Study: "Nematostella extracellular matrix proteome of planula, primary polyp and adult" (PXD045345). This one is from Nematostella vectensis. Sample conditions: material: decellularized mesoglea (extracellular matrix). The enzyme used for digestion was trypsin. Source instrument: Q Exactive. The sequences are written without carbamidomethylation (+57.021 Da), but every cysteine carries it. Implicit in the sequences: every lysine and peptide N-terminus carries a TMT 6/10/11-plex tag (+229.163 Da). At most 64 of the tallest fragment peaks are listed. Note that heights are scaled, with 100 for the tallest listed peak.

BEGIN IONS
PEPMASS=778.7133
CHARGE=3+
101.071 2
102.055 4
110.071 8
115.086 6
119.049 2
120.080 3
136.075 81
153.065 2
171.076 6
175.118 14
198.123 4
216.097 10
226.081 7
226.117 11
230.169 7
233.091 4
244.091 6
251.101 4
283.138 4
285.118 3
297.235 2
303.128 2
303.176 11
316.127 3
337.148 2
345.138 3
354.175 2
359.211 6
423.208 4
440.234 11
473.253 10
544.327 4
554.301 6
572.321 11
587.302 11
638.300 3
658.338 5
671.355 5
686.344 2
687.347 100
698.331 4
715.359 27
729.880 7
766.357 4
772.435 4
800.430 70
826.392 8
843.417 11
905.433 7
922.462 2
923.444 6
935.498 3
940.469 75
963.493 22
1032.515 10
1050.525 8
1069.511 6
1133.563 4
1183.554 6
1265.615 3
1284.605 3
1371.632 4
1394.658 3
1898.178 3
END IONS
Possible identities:
1) ENVDIYSTNEPQGAFHQR [0.99]
Modifications: only the fixed ones | Calculated mass: 2333.1239 Da | Share of listed intensity explained: 91% | Bonds covered: 17 of 17 | Source protein: 26S proteasome regulatory subunit RPN3 (NEMVEDRAFT_v1g233482, A7SQQ7) | Protein positions: 424-441 | Organism: Nematostella vectensis | Observed mass: 2333.118 Da | Order not fixed by the main ion series: none
Annotated peaks:
| m/z | ion |
|---|---|
| 175.118 | y1 |
| 303.176 | y2 |
| 440.234 | y3 |
| 587.302 | y4 |
| 658.338 | y5 |
| 715.359 | y6 |
| 843.417 | y7 |
| 940.469 | y8 |
| 1069.511 | y9 |
| 1183.554 | y10 |
| 1284.605 | y11 |
| 1371.632 | y12 |
| 359.211 | b1 |
| 473.253 | b2 |
| 572.321 | b3 |
| 687.347 | b4 |
| 800.430 | b5 |
| 963.493 | b6 |
| 1050.525 | b7 |
| 1265.615 | b9 |
| 1394.658 | b10 |
| 423.208 | y3-NH3 |
| 698.331 | y6-NH3 |
| 826.392 | y7-NH3 |
| 923.444 | y8-NH3 |
| 1032.515 | b7-H2O |
| 1133.563 | b8-H2O |
| 544.327 | a3 |
| 772.435 | a5 |
| 935.498 | a6 |
| 198.123 | internal PQ-CO |
| 216.097 | internal TN |
| 226.081 | internal NE-H2O |
| 226.117 | internal PQ |
| 233.091 | internal YS-H2O |
| 244.091 | internal NE |
| 251.101 | internal YS |
| 283.138 | internal PQG |
| 285.118 | internal STN-H2O |
| 303.128 | internal STN |
| 345.138 | internal TNE |
| 354.175 | internal PQGA |
| 638.300 | internal PQGAFH |
| 101.071 | imm Q |
| 102.055 | imm E |
| 110.071 | imm H |
| 120.080 | imm F |
| 136.075 | imm Y |
| 230.169 | tag ion |